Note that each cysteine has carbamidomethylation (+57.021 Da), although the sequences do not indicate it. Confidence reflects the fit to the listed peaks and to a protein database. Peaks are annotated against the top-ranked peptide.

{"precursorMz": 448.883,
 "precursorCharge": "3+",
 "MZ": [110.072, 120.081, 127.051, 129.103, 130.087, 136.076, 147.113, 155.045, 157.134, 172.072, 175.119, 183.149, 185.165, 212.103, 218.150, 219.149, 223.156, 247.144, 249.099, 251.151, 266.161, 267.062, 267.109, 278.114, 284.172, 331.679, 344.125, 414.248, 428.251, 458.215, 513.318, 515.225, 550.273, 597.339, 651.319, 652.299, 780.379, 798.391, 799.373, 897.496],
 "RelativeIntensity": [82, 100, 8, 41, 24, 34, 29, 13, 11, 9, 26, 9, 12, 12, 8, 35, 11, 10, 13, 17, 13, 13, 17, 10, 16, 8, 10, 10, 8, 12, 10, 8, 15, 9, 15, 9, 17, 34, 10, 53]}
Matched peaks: 147.113 [y1 +K] | 284.172 [y2 +H] | 550.273 [y4 +HE] | 651.319 [y5 +T] | 798.391 [y6 +F] | 172.072 [b2 +NG] | 129.103 [y1-H2O] | 130.087 [y1-NH3] | 266.161 [y2-H2O] | 780.379 [y6-H2O] | 155.045 [b2-NH3] | 219.149 [internal FV-CO] | 247.144 [internal FV] | 249.099 [internal HE-H2O] | 267.109 [internal HE] | 515.225 [internal FTHE] | 110.072 [imm(H)] | 120.081 [imm(F)]
Sequence: NGEFVFTHEHK (confidence 99%)
Chemical formula: C61H85N17O18 | Theoretical neutral mass: 1343.6258 Da | Cleavages seen: 6 of 10

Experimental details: Organisms in this study: Spodoptera frugiperda and Trichoplusia ni. The sample: strain: Sf21; material: cells; extract: tryptic peptides, high pH reversed-phase prefractionated; method: MaxQuant Andromeda peak list, HCD FTMS. The peptides result from digestion with trypsin. Note that fragments of known charge are reported as if singly charged.